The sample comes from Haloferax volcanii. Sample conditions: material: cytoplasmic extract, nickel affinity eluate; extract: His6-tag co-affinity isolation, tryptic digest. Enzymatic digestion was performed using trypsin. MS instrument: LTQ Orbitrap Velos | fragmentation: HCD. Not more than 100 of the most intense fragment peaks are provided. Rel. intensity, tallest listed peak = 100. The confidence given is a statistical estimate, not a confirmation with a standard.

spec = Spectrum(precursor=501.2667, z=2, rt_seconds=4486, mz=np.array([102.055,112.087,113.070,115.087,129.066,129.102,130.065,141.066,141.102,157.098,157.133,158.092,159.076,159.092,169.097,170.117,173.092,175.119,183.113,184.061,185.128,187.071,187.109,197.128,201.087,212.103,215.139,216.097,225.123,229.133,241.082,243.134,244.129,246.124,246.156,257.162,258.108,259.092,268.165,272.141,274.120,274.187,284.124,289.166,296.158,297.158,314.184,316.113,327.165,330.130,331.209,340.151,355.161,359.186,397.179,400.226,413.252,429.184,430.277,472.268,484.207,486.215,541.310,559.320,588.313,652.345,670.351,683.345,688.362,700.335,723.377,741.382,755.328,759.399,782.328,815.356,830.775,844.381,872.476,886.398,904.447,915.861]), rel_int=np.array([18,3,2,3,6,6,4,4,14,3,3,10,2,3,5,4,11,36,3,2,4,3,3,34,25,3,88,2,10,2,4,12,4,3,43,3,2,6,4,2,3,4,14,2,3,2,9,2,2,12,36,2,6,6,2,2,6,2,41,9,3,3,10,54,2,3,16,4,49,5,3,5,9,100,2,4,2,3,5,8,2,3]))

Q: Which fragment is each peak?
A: 102.06 (a1), 112.09 (Imm-R-NH3), 129.10 (internal VG-CO), 157.10 (internal VG), 157.13 (internal LA-CO), 158.09 (y1-NH3), 173.09 (internal AE-CO), 175.12 (y1), 185.13 (internal LA), 201.09 (internal AE), 215.14 (a2), 225.12 (b2-H2O), 241.08 (internal EE-H2O), 243.13 (b2), 257.16 (y2-NH3), 259.09 (internal EE), 274.19 (y2), 296.16 (b3-H2O), 314.18 (y3-NH3), 330.13 (internal AEE), 331.21 (y3), 413.25 (y4-NH3), 430.28 (y4), 541.31 (y5-H2O), 559.32 (y5), 670.35 (y6-H2O), 688.36 (y6), 741.38 (y7-H2O), 759.40 (y7), 872.48 (y8)

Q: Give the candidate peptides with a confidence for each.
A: ELAEEVGVR (99%)

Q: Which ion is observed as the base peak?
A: The peak at m/z 759.399 is assigned to y7, which represents the last 7 residues (AEEVGVR), charge 1+.

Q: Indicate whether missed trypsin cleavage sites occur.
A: None were missed.

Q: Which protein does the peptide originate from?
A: NUDIX domain-containing protein (JK351_12485, A0A8T5C3S2), residues 52 to 60; the same sequence is also encoded elsewhere (other genes: 3).